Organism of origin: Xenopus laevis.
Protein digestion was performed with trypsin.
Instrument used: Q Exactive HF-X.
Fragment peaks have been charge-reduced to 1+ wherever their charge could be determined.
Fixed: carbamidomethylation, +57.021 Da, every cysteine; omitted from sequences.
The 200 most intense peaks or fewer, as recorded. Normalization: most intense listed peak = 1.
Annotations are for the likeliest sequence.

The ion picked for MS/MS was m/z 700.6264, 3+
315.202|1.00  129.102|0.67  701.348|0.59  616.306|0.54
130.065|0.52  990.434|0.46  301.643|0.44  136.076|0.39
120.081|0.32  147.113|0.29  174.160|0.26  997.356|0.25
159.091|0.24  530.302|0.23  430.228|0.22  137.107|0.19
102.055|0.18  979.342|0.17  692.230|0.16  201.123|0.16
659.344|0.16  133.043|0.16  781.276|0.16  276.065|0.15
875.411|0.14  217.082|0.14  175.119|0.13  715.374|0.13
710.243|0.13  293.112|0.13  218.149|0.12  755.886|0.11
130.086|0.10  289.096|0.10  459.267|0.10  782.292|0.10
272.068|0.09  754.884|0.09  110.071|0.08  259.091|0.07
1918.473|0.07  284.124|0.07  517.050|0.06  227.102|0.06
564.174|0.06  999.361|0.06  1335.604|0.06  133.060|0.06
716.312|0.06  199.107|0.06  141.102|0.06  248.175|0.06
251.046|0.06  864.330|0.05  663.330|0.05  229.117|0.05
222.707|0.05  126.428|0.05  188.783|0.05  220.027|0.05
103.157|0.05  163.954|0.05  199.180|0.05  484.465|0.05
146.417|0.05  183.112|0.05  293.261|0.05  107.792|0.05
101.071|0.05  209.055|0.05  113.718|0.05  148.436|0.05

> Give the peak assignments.
147.113 y1 +K, 218.149 y2 +A, 315.202 y3 +P, 430.228 y4 +D, 616.306 y5 +W, 715.374 y6 +V, 875.411 y7 +C, 990.434 y8 +D, 289.096 b2 +QC, 710.243 b5 +YEE, 781.276 b6 +A, 997.356 b8 +TD, 129.102 y1-18, 130.086 y1-17, 201.123 y2-17, 272.068 b2-17, 564.174 b4-17, 692.230 b5-18, 979.342 b8-18, 101.071 a1, 217.082 TD internal, 229.117 DI internal, 259.091 EE internal, 276.065 DC internal, 284.124 DPA internal, 293.112 YE internal, 102.055 immonium E, 133.043 immonium C(cam), 136.076 immonium Y, 159.091 immonium W

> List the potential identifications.
QCYEEATDIDCVWDPAK - almost certain